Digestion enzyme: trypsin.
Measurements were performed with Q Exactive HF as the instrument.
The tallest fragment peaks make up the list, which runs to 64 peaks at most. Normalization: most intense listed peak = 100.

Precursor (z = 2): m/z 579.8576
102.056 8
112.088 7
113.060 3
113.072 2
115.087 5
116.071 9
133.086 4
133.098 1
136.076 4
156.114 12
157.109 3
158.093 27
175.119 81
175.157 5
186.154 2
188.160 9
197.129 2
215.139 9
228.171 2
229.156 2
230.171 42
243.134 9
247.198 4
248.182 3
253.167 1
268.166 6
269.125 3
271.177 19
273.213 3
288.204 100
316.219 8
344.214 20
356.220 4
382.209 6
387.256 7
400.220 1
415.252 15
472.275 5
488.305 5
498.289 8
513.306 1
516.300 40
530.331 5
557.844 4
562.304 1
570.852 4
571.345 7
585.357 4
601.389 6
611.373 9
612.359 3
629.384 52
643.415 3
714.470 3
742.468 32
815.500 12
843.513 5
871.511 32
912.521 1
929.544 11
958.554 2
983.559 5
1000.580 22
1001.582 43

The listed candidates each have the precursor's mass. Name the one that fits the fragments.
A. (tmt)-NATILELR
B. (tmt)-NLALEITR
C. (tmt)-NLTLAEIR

Pick A, (tmt)-NATILELR. Series b and y, matched ions: 11 for A, 3 for B and 6 for C.

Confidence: 0.99
Labelled peaks:
- y(1), 175.119
- y(2), 288.204
- y(4), 530.331
- y(5), 643.415
- y(7), 815.500
- b(1), 344.214
- b(2), 415.252
- b(3), 516.300
- b(4), 629.384
- b(5), 742.468
- b(6), 871.511
- y(1)-H2O, 157.109
- y(1)-NH3, 158.093
- y(2)-NH3, 271.177
- y(3)-NH3, 400.220
- y(4)-NH3, 513.306
- b(3)-H2O, 498.289
- b(4)-H2O, 611.373
- b(4)-NH3, 612.359
- a(1), 316.219
- a(2), 387.256
- a(3), 488.305
- a(4), 601.389
- a(5), 714.470
- a(6), 843.513
- prec-H2O²⁺, 570.852
- prec-NH3²⁺, 571.345
- int. TI-H2O, 197.129
- int. TI, 215.139
- int. LE, 243.134
- int. ILE, 356.220
- E immonium, 102.056
- R-NH3 immonium, 112.088
- tag ion, 230.171